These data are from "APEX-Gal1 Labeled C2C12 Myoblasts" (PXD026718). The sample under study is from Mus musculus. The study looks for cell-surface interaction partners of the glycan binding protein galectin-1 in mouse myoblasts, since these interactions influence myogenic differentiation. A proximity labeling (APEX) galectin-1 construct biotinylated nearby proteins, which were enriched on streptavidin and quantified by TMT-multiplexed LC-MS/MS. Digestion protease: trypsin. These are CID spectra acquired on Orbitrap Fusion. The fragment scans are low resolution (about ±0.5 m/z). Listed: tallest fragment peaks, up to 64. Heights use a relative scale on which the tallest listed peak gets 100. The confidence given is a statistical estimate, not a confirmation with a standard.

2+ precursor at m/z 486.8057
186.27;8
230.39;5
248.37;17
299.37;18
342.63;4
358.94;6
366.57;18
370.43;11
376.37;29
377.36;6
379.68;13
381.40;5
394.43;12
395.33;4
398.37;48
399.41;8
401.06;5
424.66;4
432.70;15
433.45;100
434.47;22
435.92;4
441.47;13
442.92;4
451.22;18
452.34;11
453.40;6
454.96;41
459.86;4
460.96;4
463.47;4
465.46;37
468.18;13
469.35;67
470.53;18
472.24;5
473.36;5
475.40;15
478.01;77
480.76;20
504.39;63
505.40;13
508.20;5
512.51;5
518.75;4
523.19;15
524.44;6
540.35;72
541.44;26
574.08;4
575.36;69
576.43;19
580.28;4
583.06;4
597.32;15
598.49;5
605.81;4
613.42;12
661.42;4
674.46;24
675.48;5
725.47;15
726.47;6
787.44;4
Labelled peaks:
y1 +K[TMT6plex]	376.37
y2 +G	433.45
y3 +A	504.39
y4 +A	575.36
y5 +V	674.46
y6 +L	787.44
y6^2	394.43
b2 +GQ	186.27
b3 +L	299.37
b4 +V	398.37
b5 +A	469.35
b6 +A	540.35
b7 +G	597.32
b4-NH3	381.40
b5-H2O	451.22
b7-NH3	580.28
p-H2O^2	478.01
y1 iso1	377.36
b4 iso1	399.41
y2 iso1	434.47
b5 iso1	470.53
y3 iso1	505.40
b6 iso1	541.44
y4 iso1	576.43
b7 iso1	598.49
y5 iso1	675.48
First choice: GQLVAAGK[TMT6plex]
P(correct): 99%
Molecular formula: C40[13C]4H78N11[15N]O12
Error: +0.2 ppm
Intensity explained: 67%
Neutral mass: 971.597 Da